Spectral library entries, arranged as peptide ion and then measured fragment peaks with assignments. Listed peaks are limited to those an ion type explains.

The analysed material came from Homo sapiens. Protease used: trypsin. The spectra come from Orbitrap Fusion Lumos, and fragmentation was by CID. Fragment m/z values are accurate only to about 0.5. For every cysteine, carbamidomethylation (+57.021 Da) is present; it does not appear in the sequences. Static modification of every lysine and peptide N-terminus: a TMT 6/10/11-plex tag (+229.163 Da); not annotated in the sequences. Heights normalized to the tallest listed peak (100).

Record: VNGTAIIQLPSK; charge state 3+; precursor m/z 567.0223
m/z 280.69, intensità 16 <y3^2+>
m/z 376.28, intensità 8 <y1>
m/z 393.31, intensità 17 <b6^2+>
m/z 401.30, intensità 3 <y5^2+>
m/z 449.84, intensità 80 <b7^2+>
m/z 457.97, intensità 3 <y6^2+>
m/z 463.33, intensità 5 <y2>
m/z 513.81, intensità 16 <b8^2+>
m/z 542.37, intensità 2 <y3-18>
m/z 550.15, intensità 12 <y8^2+>
m/z 560.36, intensità 100 <y3>
m/z 561.34, intensità 10 <y3 isotope>
m/z 644.38, intensità 11 <a5>
m/z 662.54, intensità 4 <b11^2+>
m/z 672.41, intensità 10 <b5>
m/z 673.44, intensità 9 <y4>
m/z 785.52, intensità 42 <b6>
m/z 786.51, intensità 5 <b6 isotope>
m/z 801.52, intensità 6 <y5>
m/z 898.56, intensità 8 <b7>
m/z 1026.59, intensità 9 <b8>
m/z 1027.50, intensità 2 <b8 isotope>
m/z 1139.73, intensità 7 <b9>
m/z 1140.76, intensità 2 <b9 isotope>
Chance of being right: 99%

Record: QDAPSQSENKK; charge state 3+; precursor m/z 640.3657
m/z 330.22, intensità 3 <a1>
m/z 358.22, intensità 8 <b1>
m/z 367.29, intensità 3 <y2^2+>
m/z 376.25, intensità 9 <y1>
m/z 424.24, intensità 16 <y3^2+>
m/z 472.45, intensità 3 <b7^2+>
m/z 473.27, intensità 58 <b2>
m/z 474.25, intensità 4 <b2 isotope>
m/z 488.90, intensità 5 <y4^2+>
m/z 532.39, intensità 9 <y5^2+>
m/z 544.34, intensità 19 <b3>
m/z 596.41, intensità 4 <y6^2+>
m/z 634.55, intensità 20 <precursor-18^3+>
m/z 679.53, intensità 4 <y8-18^2+>
m/z 688.53, intensità 38 <y8^2+>
m/z 724.06, intensità 100 <y9^2+>
m/z 772.60, intensità 14 <b10^2+ or y10-18^2+>
m/z 781.51, intensità 34 <y10^2+>
m/z 847.56, intensità 4 <y3>
m/z 856.42, intensità 4 <b6>
m/z 976.60, intensità 2 <y4>
m/z 1063.65, intensità 3 <y5>
m/z 1072.49, intensità 7 <b8>
Chance of being right: 99%